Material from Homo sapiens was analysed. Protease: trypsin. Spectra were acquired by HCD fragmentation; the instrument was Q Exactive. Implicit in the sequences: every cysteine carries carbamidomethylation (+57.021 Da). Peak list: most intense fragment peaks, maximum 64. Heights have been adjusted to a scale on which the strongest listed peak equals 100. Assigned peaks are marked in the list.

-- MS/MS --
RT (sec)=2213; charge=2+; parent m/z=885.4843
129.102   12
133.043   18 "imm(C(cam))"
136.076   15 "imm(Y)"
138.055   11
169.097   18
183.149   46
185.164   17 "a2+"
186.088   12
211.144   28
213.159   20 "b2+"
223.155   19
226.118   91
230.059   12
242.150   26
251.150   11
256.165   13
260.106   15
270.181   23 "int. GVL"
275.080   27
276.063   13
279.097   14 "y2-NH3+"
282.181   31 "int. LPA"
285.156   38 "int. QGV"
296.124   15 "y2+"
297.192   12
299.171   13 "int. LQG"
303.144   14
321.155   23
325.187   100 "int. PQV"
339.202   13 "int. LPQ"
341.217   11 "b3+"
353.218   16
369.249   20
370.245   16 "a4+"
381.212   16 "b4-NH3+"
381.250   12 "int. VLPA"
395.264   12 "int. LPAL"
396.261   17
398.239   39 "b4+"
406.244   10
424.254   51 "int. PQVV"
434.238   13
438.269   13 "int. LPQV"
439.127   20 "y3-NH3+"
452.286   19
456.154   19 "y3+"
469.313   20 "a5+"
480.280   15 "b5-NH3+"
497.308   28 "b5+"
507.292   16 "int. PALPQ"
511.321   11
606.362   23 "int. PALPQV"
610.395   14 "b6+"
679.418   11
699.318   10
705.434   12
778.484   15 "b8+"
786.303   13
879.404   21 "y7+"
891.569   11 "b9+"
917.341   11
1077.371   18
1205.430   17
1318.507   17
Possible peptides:
1. VLQGVLPALPQVVCNY (high)
PTMs: only the fixed ones
Formula: C81H132N20O22S
Bond coverage: 9 of 15
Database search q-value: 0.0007
Neutral mass: 1768.954 Da
Peptide ends: one end was not made by the enzyme
Order not shown by the fragments: V1-L2, P7-A8, P10-V13, N15-Y16